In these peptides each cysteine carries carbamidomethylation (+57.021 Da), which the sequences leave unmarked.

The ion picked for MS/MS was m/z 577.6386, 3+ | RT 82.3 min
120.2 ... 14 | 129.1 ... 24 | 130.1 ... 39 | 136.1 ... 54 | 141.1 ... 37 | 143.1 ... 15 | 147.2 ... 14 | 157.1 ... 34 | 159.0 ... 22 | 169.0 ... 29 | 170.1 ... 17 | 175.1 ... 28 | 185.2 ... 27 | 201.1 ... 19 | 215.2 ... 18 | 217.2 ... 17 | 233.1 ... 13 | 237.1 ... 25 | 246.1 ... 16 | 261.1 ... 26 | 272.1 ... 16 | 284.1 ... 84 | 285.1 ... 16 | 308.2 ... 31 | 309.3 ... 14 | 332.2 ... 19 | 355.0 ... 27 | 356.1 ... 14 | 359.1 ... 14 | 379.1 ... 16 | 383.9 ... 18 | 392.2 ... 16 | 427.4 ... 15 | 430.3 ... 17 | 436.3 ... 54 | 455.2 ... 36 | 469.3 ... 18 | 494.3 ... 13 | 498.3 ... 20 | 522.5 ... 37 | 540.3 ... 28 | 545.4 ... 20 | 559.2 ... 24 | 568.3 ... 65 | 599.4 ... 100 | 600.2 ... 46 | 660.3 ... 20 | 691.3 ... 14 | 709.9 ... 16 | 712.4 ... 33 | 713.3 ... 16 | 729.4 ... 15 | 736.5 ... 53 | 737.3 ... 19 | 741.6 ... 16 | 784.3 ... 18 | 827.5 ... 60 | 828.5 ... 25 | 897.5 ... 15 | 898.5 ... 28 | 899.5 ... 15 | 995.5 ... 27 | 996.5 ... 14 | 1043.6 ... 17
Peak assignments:
175.1  y1
436.3  y4
599.4  y5
712.4  y6
827.5  y7
898.5  y8
995.5  y9
498.3  y9^2
237.1  b2
308.2  b3
455.2  b4
568.3  b5
736.5  b7
157.1  y1-H2O
215.2  y2-NH3
741.6  b14-H2O^2
120.2  immonium F
136.1  immonium Y
600.2  y5 13C
713.3  y6 13C
737.3  b7 13C
828.5  y7 13C
899.5  y8 13C
996.5  y9 13C
Likeliest peptide: VHAFLPAPADIYGFGR
Confidence: 0.99
Monoisotopic mass: 1729.8940 Da
Precursor error: -0.0 ppm
Intensity explained: 49%
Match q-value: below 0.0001
Protein match: Endoribonuclease L-PSP family protein (MSMEG_6875, A0R7D9)
Location: 328-343

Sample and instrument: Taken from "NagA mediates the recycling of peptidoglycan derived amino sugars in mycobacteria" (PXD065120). The sample was prepared from Mycolicibacterium smegmatis. Sample conditions: material: whole cells; medium: Middlebrook 7H9; time: mid-exponential phase (OD600 0.8); genotype: wild type. Protein cleavage by trypsin. Spectra were acquired on Orbitrap Fusion. Fragments were measured at unit resolution, so match them within 0.5 m/z.